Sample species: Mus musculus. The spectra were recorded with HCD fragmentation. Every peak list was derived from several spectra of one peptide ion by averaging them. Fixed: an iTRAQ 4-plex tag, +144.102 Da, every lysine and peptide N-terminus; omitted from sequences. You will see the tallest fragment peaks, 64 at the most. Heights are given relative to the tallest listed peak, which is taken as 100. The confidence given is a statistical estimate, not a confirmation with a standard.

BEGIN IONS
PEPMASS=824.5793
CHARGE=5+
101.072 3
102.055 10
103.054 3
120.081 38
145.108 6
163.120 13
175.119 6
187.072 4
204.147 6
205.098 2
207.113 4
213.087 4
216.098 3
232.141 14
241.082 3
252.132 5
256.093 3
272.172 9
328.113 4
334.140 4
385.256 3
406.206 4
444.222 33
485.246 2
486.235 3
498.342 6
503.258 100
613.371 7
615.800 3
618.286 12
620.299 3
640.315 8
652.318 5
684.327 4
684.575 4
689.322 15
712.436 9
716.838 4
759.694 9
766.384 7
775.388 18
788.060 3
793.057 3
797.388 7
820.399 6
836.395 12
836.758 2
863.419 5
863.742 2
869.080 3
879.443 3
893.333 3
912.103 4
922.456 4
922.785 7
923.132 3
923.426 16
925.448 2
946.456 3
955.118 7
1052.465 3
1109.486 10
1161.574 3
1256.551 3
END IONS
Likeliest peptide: SPDPEMVPRGS[Phospho]PVRHSPPELSQEEFGESFADPGSSR - leaning; alternatively SPDPEMVPRGSPVRHS[Phospho]PPELSQEEFGESFADPGSSR - doubtful
The fragments leave the site open.
Protein: Protein transport protein Sec16A (Sec16a, E9QAT4)
Residues: 2043-2078
Identified fragments for the first candidate: y1 (175.119) | y4 (406.206) | y5 (503.258) | y5^2 (252.132) | y6 (618.286) | y7 (689.322) | y8 (836.395) | y9 (923.426) | y10 (1052.465) | y11 (1109.486) | y12 (1256.551) | b1 (232.141) | b3 (444.222) | b17^3 (684.327) | b19^3 (759.694) | b20^3 (797.388) | b22^3 (869.080) | b23^3 (912.103) | b24^3 (955.118) | y5-18 (485.246) | y5-17 (486.235) | b11-98^2 (640.315) | a1 (204.147) | internal GE (187.072) | internal FG (205.098) | internal PD (213.087) | internal SQ (216.098) | internal EFG (334.140) | immonium Q (101.072) | immonium E (102.055) | immonium F (120.081) | whole tag (145.108)